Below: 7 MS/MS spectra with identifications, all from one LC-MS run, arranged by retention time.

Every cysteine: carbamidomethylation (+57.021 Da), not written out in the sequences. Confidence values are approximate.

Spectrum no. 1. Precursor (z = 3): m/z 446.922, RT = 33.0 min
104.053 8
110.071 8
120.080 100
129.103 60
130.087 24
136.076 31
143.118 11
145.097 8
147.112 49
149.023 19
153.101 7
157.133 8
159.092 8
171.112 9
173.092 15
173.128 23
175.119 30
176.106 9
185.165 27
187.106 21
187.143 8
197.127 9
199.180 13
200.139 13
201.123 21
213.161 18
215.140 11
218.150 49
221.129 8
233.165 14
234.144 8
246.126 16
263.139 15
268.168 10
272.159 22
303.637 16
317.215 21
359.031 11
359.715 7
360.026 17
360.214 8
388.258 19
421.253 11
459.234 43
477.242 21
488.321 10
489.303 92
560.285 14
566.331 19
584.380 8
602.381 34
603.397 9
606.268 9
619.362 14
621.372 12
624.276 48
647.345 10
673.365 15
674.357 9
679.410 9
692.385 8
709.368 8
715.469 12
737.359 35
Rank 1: KGFGSM[+15.9949]LLTAVAK
How sure: 0.99
Also possible: none
Fragment matches:
104.05	M immonium
120.08	F immonium
129.10	y1-H2O
130.09	y1-NH3
143.12	internal AV-CO
145.10	internal TA-CO
147.11	y1
171.11	internal AV
173.09	internal TA
200.14	y2-H2O
201.12	y2-NH3
218.15	y2
272.16	internal TAV
303.64	b6-H2O²⁺
317.22	y3
388.26	y4
459.23	b5-H2O
477.24	b5
489.30	y5
584.38	y6-H2O
602.38	y6
606.27	b6-H2O
624.28	b6
673.37	b7-CH4SO
709.37	a7
715.47	y7
737.36	b7

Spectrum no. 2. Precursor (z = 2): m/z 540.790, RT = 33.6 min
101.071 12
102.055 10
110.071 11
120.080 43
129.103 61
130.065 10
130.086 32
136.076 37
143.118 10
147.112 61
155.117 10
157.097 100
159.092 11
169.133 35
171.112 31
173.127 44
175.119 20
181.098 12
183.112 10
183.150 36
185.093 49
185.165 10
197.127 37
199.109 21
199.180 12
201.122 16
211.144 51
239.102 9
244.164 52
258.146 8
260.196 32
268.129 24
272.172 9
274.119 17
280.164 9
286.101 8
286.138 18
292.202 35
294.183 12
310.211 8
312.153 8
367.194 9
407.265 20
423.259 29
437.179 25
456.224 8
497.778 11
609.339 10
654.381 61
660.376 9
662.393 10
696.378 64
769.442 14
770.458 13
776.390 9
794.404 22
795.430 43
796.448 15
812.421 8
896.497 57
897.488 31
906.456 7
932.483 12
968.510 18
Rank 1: SPTVSWYIK
How sure: 0.99
Also possible: none
Fragment matches:
129.10	y1-H2O
130.09	y1-NH3
136.08	Y immonium
147.11	y1
157.10	a2
159.09	W immonium
185.09	b2
258.15	a3
260.20	y2
268.13	b3-H2O
286.14	b3
367.19	b4-H2O
423.26	y3
437.18	internal SWY
609.34	y4
696.38	y5
795.43	y6
896.50	y7

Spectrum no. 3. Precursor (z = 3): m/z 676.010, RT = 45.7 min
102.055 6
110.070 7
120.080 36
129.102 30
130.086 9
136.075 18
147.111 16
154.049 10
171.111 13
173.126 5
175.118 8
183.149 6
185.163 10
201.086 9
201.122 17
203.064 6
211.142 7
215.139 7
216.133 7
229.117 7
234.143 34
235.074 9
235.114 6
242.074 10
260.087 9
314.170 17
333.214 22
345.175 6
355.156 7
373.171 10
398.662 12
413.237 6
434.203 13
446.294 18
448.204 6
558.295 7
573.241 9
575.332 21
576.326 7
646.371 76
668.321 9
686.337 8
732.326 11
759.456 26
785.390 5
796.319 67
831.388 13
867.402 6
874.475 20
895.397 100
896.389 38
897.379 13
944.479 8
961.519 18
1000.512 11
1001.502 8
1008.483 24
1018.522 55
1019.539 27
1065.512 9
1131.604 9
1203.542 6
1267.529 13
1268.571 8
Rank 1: SM[+15.9949]FREEVLGSDIAEIVSK
How sure: 0.99
Also possible: none
Fragment matches:
102.06	E immonium
120.08	F immonium
129.10	y1-H2O
130.09	y1-NH3
147.11	y1
171.11	internal LG
201.09	internal AE
201.12	internal EV-CO
203.06	internal SD
215.14	y4-NH3²⁺
216.13	y2-H2O
229.12	internal EV
234.14	y2
235.07	b2
242.07	internal GSD-H2O
260.09	internal GSD
314.17	internal IAE
333.21	y3
373.17	internal LGSD
398.66	b6²⁺
413.24	internal AEIV
446.29	y4
448.20	b7²⁺
575.33	y5
646.37	y6
732.33	b6-CH4SO
759.46	y7
796.32	b6
831.39	b7-CH4SO
867.40	a7
874.48	y8
895.40	b7
944.48	y9-NH3
961.52	y9
1000.51	y10-H2O
1001.50	y10-NH3
1008.48	b8
1018.52	y10
1065.51	b9
1131.60	y11
1267.53	b11

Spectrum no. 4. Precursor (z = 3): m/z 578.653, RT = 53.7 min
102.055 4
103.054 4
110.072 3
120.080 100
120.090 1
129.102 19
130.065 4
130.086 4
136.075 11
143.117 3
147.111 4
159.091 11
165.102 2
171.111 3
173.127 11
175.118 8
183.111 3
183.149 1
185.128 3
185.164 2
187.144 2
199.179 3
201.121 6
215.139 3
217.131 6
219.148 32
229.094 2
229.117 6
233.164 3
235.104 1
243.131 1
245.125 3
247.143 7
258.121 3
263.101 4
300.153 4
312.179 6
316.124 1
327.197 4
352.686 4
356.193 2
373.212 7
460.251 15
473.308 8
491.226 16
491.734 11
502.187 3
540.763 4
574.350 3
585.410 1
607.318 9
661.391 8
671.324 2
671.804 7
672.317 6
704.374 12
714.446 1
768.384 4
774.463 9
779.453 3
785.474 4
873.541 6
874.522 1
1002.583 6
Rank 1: FVLDAWEVLSTPTKK
How sure: 0.99
Also possible: none
Fragment matches:
102.06	E immonium
120.08	F immonium
129.10	y1-H2O
130.09	y1-NH3
147.11	y1
159.09	W immonium
173.13	internal LS-CO
183.11	internal LS-H2O
201.12	internal LS
219.15	a2
229.12	internal LD
247.14	b2
258.12	internal AW
300.15	internal LDA
473.31	y4
574.35	y5
661.39	y6
774.46	y7
873.54	y8
1002.58	y9

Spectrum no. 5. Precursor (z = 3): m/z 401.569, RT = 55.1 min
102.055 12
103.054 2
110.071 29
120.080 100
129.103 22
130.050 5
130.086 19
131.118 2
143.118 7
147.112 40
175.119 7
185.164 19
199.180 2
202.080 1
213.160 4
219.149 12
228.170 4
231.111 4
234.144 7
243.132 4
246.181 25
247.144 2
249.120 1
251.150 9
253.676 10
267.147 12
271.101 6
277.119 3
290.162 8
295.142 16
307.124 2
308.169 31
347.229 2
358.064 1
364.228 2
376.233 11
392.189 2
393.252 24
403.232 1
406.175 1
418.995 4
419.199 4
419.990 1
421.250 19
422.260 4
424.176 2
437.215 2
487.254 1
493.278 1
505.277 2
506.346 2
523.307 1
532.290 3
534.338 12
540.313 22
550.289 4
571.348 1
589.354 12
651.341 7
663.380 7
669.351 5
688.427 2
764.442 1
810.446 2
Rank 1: GLHLLEFFVK
How sure: 0.99
Also possible: none
Fragment matches:
102.06	E immonium
110.07	H immonium
120.08	F immonium
129.10	y1-H2O
130.09	y1-NH3
143.12	a2
147.11	y1
219.15	internal FV-CO
228.17	y2-H2O
243.13	internal LE
246.18	y2
247.14	internal FV
249.12	internal EF-CO
251.15	internal LH
267.15	internal FF-CO
277.12	internal EF
290.16	b3-H2O
295.14	internal FF
308.17	b3
393.25	y3
421.25	b4
493.28	internal HLLE
506.35	a5
534.34	b5
540.31	y4
651.34	y5-H2O
663.38	b6
669.35	y5
764.44	y6-H2O
810.45	b7

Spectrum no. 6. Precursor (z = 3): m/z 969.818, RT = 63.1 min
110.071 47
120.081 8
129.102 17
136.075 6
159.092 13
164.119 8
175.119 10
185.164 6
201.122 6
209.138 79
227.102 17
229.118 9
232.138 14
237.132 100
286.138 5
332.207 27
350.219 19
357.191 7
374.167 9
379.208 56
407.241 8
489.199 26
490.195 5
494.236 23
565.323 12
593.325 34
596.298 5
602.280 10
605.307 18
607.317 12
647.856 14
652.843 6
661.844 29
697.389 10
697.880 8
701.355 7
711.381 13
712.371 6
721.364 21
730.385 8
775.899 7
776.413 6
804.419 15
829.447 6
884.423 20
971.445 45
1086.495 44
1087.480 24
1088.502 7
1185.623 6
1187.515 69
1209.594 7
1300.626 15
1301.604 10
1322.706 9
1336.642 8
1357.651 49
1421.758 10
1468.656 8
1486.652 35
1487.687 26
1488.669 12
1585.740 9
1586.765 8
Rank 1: HVLGWKPEFDLVEGLTDSYNLDFGR
How sure: 0.99
Also possible: none
Fragment matches:
110.07	H immonium
120.08	F immonium
136.08	Y immonium
159.09	W immonium
175.12	y1
201.12	internal DL-CO
209.14	a2
227.10	internal PE
229.12	internal DL
232.14	y2
237.13	b2
286.14	internal VEG
332.21	b3-H2O
350.22	b3
357.19	internal LGW
379.21	y3
407.24	b4
489.20	internal PEFD
494.24	y4
565.32	a5
593.33	b5
596.30	b10-H2O²⁺
602.28	internal PEFDL
605.31	b10²⁺
607.32	y5
652.84	b11-H2O²⁺
661.84	b11²⁺
701.36	internal PEFDLV
711.38	b12²⁺
721.36	y6
775.90	b13²⁺
804.42	b14²⁺
884.42	y7
971.45	y8
1086.50	y9
1187.52	y10
1209.59	b10
1300.63	y11
1322.71	b11
1357.65	y12
1421.76	b12
1468.66	y13-H2O
1486.65	y13
1585.74	y14

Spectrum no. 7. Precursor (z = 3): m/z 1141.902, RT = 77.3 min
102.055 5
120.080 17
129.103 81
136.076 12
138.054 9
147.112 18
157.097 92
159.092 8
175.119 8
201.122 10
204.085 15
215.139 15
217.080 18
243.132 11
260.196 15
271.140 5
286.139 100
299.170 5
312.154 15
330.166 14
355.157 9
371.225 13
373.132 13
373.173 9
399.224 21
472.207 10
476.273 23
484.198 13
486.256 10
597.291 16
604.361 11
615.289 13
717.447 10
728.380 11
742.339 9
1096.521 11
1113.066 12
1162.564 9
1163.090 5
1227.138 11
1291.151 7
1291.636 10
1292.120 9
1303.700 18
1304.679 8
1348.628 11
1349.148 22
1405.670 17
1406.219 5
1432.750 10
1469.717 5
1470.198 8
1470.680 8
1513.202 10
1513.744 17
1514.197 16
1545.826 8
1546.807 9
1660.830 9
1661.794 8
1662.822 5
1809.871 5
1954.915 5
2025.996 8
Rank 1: GVELSELDEQVAQAFFDLENTNQELKSELK
How sure: 0.99
Also possible: none
Fragment matches:
102.06	E immonium
120.08	F immonium
129.10	a2
147.11	y1
157.10	b2
201.12	internal LS
215.14	internal EL-CO
217.08	internal SE
243.13	internal EL
260.20	y2
271.14	internal AQA
286.14	b3
299.17	internal QVA
312.15	internal ELS-H2O
330.17	internal ELS
371.23	y3-H2O
373.13	internal DEQ
399.22	b4
472.21	internal DEQV
476.27	y4
486.26	b5
597.29	b6-H2O
604.36	y5
615.29	b6
717.45	y6
728.38	b7
1113.07	y19²⁺
1291.15	y22²⁺
1303.70	y11
1432.75	y12
1469.72	b14
1545.83	y13
1660.83	y14
2026.00	y17

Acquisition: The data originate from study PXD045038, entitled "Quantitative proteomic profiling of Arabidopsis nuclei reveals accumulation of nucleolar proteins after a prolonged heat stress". The sample was taken from Arabidopsis thaliana. The study asks how heat stress changes the nuclear proteome of Arabidopsis seedlings. Nuclei were isolated from 15-day-old Col-0 seedlings at 22 °C, after 37 °C for 4 h or 24 h, and after 24 h recovery at 22 °C, with three biological replicates each, and analysed by label-free quantification. Conditions of this sample: strain: Col-0; material: seedling nuclei; time: 15-day-old seedlings; medium: MS medium with 1% sucrose; extract: nuclear protein extract. Protein digestion was performed with trypsin. Instrument for these spectra: Q Exactive Plus.